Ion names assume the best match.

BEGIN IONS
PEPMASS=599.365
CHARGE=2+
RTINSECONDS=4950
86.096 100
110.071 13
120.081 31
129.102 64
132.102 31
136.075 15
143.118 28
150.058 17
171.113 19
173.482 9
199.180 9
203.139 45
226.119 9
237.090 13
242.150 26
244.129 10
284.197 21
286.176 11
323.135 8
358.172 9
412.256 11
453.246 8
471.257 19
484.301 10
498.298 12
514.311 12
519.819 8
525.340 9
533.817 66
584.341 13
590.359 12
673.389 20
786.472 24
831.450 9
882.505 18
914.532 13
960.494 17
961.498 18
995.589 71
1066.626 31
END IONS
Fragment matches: immonium L/I 86.10 | b9 995.59 | b10^2+ 533.82 | y2 203.14 | y1 132.10 | b10 1066.63 | a2 143.12 | int(LQ) 242.15 | y7 786.47 | b3 284.20 | y6 673.39 | int(INDK) 471.26 | b2 171.11 | b8 882.51 | y8 914.53 | y9^2+ 514.31 | b9^2+ 498.30 | precursor-H2O^2+ 590.36 | b4 412.26 | int(DK) 244.13 | b5 525.34 | int(NDK) 358.17
What it could be:
- GLLQINDKIAL (confidence 98%)
Modified residues: none
Explained intensity: 68%
Cleavages seen: 7 of 10
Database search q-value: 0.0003
Observed mass: 1196.715 Da
Residues whose order the peaks leave open: G1-L2, N6-K8

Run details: Biological source: Homo sapiens. Experimental condition: run type: fraction series; strain: SK-N-MC expressing HLA-A*02:01; material: cells; health: Ewing sarcoma; treatment: interferon gamma; dose: 100 IU/mL; time: 24 h; extract: HLA class I peptides (bb7.2 immunoprecipitation); fraction: 9. Digestion: none; peptides measured without protease treatment. The measurements used Orbitrap Fusion as the mass spectrometer and HCD for fragmentation.